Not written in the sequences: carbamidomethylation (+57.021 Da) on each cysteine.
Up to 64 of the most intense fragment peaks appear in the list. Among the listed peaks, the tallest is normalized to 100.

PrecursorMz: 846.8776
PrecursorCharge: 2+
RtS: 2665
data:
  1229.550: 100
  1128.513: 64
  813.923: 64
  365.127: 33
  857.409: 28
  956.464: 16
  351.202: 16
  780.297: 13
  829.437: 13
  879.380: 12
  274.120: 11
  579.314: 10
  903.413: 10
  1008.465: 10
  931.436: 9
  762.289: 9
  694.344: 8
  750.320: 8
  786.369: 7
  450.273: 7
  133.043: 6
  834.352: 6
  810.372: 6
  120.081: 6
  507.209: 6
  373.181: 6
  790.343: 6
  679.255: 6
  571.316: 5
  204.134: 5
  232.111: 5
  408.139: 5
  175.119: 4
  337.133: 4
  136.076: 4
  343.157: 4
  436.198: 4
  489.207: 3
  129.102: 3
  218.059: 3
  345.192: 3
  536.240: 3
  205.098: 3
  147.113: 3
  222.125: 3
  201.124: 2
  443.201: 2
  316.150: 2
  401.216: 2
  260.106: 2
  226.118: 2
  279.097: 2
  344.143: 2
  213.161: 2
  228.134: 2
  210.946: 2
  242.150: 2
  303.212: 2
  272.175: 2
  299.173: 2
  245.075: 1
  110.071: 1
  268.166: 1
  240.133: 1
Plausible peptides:
1. FGCVTGDVYDEVFGK, probability 99%
PTMs: only the fixed ones | Elemental formula: C76H109N17O25S | Precursor error: -5.6 ppm | Explained intensity: 58% | Bonds covered: 12 of 14 | From protein: Uncharacterized protein (PPAR00522_LOCUS7130, A0A7S0UW77) | Position in protein: 96-110 | Neutral mass: 1691.741 Da | Residues the ladder does not order: F1-G2, G6-D7
Peaks accounted for: y1 = 147.113 | y2 = 204.134 | y3 = 351.202 | y4 = 450.273 | y5 = 579.314 | y6 = 694.344 | y7 = 857.409 | y8 = 956.464 | y10 = 1128.513 | y11 = 1229.550 | b2 = 205.098 | b3 = 365.127 | y1-H2O = 129.102 | a3 = 337.133 | internal VT = 201.124 | internal GC = 218.059 | internal CV-CO = 232.111 | internal DE = 245.075 | internal CV = 260.106 | internal YD = 279.097 | internal DEV = 344.143 | internal YDE = 408.139 | internal VYDE = 507.209 | imm. F = 120.081 | imm. C(cam) = 133.043 | imm. Y = 136.076

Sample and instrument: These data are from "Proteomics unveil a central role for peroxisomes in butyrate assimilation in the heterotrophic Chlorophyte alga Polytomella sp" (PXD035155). Sample source (organism): Polytomella sp. SAG 198.80. Experimental condition: strain: SAG 198.80; material: cells; medium: HBP medium with butyrate (1 gC/L); time: exponential growth phase. The digesting enzyme was trypsin. Data were collected on Q Exactive HF.